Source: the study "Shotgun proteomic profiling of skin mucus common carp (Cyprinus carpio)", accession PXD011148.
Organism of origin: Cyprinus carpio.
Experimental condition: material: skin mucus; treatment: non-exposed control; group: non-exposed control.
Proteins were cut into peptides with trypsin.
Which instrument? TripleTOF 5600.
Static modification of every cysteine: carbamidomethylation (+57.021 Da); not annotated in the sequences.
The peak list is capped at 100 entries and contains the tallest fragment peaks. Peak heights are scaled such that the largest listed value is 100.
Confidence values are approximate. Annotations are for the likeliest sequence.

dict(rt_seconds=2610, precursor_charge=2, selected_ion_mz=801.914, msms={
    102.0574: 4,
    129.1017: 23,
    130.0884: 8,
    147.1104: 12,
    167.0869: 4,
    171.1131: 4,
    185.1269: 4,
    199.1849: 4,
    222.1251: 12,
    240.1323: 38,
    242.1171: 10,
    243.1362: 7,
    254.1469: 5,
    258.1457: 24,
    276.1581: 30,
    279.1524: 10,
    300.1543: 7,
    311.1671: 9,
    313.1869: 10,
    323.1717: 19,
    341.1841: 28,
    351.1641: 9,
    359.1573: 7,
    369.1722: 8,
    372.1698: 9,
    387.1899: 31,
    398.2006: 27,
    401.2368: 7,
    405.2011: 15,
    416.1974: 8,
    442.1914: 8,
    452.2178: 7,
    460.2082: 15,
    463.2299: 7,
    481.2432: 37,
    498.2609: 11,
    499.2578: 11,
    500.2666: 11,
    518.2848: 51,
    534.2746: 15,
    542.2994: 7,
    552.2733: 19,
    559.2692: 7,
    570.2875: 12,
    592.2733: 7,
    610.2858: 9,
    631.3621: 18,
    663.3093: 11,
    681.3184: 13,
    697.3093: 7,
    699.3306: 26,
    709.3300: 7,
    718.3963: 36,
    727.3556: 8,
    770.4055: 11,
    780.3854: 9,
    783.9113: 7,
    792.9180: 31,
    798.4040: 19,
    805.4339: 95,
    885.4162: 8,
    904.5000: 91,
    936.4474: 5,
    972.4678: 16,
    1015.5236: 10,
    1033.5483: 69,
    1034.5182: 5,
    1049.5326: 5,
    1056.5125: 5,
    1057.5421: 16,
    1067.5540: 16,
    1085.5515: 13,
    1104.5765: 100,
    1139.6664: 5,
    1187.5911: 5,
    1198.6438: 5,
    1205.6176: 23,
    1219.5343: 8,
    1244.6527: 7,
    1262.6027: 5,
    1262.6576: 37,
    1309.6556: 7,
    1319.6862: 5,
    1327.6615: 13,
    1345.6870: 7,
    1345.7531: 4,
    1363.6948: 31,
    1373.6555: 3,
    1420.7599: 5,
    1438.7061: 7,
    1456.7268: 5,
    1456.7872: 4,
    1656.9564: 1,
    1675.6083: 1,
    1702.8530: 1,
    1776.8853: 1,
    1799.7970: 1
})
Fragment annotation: y4+ 518.2848, b2-H2O+ 240.1323, b3+ 387.1899, precursor-H2O++ 792.9180, y2+ 276.1581, b2+ 258.1457, y1-H2O+ 129.1017, b9-H2O+ 1067.5540, y3+ 405.2011, b9-H2O++ 534.2746, b9+ 1085.5515, b11+ 1327.6615, y1+ 147.1104, y4-H2O+ 500.2666, b4-NH3+ 498.2609, y1-NH3+ 130.0884, b3-H2O+ 369.1722, y11+ 1345.6870, b12-H2O+ 1438.7061, b11-H2O+ 1309.6556, b12+ 1456.7268, b10+ 1198.6438, a1+ 102.0574
Hits: {"EKEKEVLNDIEEK": "confident"}
Elemental formula: C68H115N17O27 | Matched intensity: 26% | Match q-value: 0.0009 | From protein: C2H2-type domain-containing protein (A0A8C2C1R8) | Position in protein: 2-14